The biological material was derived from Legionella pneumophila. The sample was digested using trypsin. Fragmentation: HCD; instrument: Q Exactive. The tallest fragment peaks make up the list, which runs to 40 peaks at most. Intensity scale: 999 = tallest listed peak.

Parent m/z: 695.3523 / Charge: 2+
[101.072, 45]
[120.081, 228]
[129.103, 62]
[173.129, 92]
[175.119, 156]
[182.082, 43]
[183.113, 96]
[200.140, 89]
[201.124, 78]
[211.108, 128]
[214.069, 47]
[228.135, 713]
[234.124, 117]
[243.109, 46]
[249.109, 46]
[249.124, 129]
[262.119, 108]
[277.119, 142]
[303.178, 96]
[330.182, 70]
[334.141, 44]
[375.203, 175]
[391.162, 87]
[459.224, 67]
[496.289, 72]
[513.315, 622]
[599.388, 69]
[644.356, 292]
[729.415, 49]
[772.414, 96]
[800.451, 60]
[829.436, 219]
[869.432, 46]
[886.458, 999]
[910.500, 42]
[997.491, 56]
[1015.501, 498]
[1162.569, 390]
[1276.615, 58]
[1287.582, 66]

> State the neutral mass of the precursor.
Result 1388.690 Da; calc: (m/z − 1.00728) × 2.

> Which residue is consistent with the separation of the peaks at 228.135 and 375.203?
A difference of 147.068 is observed; it matches phenylalanine (F), residue mass 147.068.

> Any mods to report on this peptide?
The answer is no.

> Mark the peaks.
175.119 -> y1; 303.178 -> y2; 513.315 -> y4; 644.356 -> y5; 772.414 -> y6; 829.436 -> y7; 886.458 -> y8; 1015.501 -> y9; 1162.569 -> y10; 1276.615 -> y11; 228.135 -> b2; 375.203 -> b3; 496.289 -> y4-17; 869.432 -> y8-17; 997.491 -> y9-18; 211.108 -> b2-17; 200.140 -> a2; 234.124 -> int NF-28; 243.109 -> int GGQ; 249.124 -> int FE-28; 262.119 -> int NF; 277.119 -> int FE; 334.141 -> int FEG; 391.162 -> int NFE; 101.072 -> immonium Q; 120.081 -> immonium F

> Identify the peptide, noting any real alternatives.
INFEGGQMPIQR (confidence 99%)

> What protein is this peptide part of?
Large ribosomal subunit protein uL15 (rplO, Q5ZYM4), residues 48 to 59.